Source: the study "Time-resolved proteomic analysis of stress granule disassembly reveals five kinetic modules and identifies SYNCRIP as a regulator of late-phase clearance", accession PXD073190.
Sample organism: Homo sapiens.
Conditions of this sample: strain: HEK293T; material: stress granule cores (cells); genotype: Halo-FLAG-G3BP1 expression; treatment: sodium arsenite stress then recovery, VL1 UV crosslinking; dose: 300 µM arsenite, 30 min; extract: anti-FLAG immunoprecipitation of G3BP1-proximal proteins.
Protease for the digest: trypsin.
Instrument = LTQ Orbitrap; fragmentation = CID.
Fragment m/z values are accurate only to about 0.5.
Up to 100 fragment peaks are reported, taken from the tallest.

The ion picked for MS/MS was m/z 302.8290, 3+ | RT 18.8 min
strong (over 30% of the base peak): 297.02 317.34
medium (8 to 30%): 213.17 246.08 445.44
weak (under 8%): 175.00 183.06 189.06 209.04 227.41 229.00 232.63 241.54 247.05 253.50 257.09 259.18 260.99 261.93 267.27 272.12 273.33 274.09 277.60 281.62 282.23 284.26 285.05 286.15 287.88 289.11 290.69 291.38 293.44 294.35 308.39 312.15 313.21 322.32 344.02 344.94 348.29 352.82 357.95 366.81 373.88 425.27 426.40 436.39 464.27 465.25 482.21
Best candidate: C[Carbamidomethyl]IAHLHR
Estimated confidence: 0.99
Modified residues: carbamidomethylation on C1 | Chemical formula: C38H63N15O9S | Theoretical neutral mass: 905.4654 Da | Error: -0.2 ppm | From protein: SAFB-like transcription modulator (SLTM, Q9NWH9) | Neutral mass: 905.465 Da | Residues the ladder does not order: C1-I2
Peak annotations:
| m/z | ion |
|---|---|
| 175.00 | y1 |
| 213.17 | y3++ |
| 241.54 | b4++ |
| 246.08 | a2 |
| 274.09 | b2 |
| 281.62 | y4++ |
| 297.02 | precursor-H2O+++ |
| 312.15 | y2 |
| 317.34 | y5++ |
| 425.27 | y3 |
| 426.40 | y3 isotope |
| 482.21 | b4 |